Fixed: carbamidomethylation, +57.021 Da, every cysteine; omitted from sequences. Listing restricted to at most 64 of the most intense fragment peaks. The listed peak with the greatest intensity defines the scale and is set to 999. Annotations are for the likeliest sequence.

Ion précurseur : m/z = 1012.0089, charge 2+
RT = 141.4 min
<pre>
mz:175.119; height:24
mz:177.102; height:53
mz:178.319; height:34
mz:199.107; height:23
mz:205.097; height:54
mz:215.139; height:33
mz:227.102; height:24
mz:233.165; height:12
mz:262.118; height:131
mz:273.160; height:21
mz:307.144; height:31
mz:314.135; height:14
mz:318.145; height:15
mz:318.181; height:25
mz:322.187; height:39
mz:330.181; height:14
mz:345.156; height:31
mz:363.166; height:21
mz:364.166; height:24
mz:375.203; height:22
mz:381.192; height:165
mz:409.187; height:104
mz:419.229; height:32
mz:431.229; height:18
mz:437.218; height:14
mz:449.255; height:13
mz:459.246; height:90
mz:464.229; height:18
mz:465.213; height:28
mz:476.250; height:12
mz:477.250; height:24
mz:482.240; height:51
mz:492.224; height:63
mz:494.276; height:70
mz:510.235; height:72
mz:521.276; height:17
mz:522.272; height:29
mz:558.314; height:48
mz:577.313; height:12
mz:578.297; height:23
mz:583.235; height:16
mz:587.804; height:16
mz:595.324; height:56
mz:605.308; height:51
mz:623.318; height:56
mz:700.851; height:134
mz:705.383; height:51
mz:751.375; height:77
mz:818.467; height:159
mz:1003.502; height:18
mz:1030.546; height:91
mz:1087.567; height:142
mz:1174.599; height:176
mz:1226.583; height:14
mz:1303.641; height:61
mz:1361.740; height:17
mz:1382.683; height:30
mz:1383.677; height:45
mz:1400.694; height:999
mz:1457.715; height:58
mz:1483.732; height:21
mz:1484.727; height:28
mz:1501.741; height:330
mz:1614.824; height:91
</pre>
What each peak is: 175.119 y1; 322.187 y2; 459.246 y3; 558.314 y4; 705.383 y5; 818.467 y6; 1030.546 y8; 1087.567 y9; 1174.599 y10; 587.804 y10^2+; 1303.641 y11; 1400.694 y12; 700.851 y12^2+; 1501.741 y13; 751.375 y13^2+; 1614.824 y14; 205.097 b2; 262.118 b3; 409.187 b4; 522.272 b5; 623.318 b6; 1382.683 y12-18; 1383.677 y12-17; 1483.732 y13-18; 1484.727 y13-17; 605.308 b6-18; 177.102 a2; 381.192 a4; 494.276 a5; 595.324 a6; 1003.502 parent-17^2+; 199.107 internal TP; 215.139 internal IT; 227.102 internal PE; 314.135 internal PES; 318.181 internal GFI; 419.229 internal GFIT; 583.235 internal PESGPD
Putative peptide: GFGFITPESGPDLFVHFR
Estimated confidence: 99%
Also possible: -
Mass error: +1.6 ppm
Matched intensity: 84%
Observed mass: 2022.003 Da

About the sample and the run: The digestion used trypsin. Peptide fragmentation: HCD.